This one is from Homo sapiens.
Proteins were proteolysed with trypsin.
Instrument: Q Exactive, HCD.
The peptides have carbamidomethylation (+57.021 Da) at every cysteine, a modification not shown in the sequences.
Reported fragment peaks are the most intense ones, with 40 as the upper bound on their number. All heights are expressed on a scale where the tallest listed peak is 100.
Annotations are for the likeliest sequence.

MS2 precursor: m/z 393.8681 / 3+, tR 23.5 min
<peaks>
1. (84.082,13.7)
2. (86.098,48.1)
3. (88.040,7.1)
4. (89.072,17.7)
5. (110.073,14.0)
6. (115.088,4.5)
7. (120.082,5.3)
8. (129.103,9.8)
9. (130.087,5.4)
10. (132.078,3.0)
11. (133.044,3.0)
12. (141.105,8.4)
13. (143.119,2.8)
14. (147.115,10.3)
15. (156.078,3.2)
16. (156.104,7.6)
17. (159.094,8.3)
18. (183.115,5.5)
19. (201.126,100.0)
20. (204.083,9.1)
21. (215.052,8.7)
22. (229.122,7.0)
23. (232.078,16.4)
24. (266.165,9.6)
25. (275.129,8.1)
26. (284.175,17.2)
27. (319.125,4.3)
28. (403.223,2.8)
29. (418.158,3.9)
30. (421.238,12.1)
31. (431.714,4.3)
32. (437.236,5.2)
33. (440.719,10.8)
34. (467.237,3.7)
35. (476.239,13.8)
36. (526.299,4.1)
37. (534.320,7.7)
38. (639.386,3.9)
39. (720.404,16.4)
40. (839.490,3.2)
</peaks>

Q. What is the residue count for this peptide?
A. 9 residues.

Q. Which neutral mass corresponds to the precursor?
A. A neutral mass of 1178.582 Da follows from (m/z − 1.00728) × 3.

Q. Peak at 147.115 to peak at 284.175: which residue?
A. That is a gap of 137.060, so it matches histidine (H) (residue mass 137.059).

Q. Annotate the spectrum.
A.
y1+: 147.115
y2+: 284.175
y3+: 421.238
y4+: 534.320
y5+: 720.404
y6++: 440.719
y7++: 476.239
b2+: 229.122
y1-H2O+: 129.103
y1-NH3+: 130.087
y2-H2O+: 266.165
y3-H2O+: 403.223
a1+: 88.040
a2+: 201.126
int. AC-CO: 204.083
int. AC: 232.078
int. HH: 275.129
int. ACW: 418.158
int. WIH: 437.236
Imm-K-NH3: 84.082
Imm-L/I: 86.098
Imm-H: 110.073
Imm-C(cam): 133.044
Imm-W: 159.094

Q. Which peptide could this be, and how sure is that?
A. DIACWIHHK
Probability: 0.99

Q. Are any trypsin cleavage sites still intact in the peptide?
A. Zero.

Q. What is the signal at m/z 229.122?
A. The ion at m/z 229.122 is b2+, corresponding to the first 2 residues (DI), charge 1+.

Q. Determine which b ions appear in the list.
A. b2.